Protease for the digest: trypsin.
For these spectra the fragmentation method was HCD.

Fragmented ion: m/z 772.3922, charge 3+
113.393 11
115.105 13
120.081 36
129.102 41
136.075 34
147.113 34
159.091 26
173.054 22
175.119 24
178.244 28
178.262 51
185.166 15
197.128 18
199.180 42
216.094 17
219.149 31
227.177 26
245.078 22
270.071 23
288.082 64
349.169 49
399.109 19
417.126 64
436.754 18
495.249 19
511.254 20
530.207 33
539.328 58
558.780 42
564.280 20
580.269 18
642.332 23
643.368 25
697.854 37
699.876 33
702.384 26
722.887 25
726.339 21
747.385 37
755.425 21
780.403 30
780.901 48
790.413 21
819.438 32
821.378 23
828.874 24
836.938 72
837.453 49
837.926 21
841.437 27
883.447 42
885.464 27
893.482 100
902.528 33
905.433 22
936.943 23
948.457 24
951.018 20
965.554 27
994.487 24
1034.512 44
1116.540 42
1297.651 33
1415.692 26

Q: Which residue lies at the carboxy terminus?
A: Lysine (K)

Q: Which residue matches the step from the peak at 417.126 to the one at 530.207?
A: Between the peaks lies a gap of 113.081, matching leucine or isoleucine (L/I), for which the residue mass is 113.084.

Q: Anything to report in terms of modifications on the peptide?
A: No, there is none to report.

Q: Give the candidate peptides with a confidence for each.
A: DGDEIIIDADNNKIDLLVSDK
Confidence: 0.99

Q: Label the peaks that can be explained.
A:
y1-H2O	129.102
y1	147.113
b2	173.054
b3-H2O	270.071
b3	288.082
y3	349.169
b4-H2O	399.109
b4	417.126
b5	530.207
y13++	722.887
y14++	780.403
y14++ 13C	780.901
b15++	821.378
y15++	836.938
y16++	893.482
y8	902.528

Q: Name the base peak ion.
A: m/z 893.482: y16++, the last 16 residues (IIDADNNKIDLLVSDK), charge 2+.

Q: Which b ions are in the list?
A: b2, b3, b4, b5 and b15.

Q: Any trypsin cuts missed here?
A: No cut occurred after K13, so the count is 1.

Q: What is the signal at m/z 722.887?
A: m/z 722.887 is labelled y13++, which refers to the last 13 residues (ADNNKIDLLVSDK), charge 2+.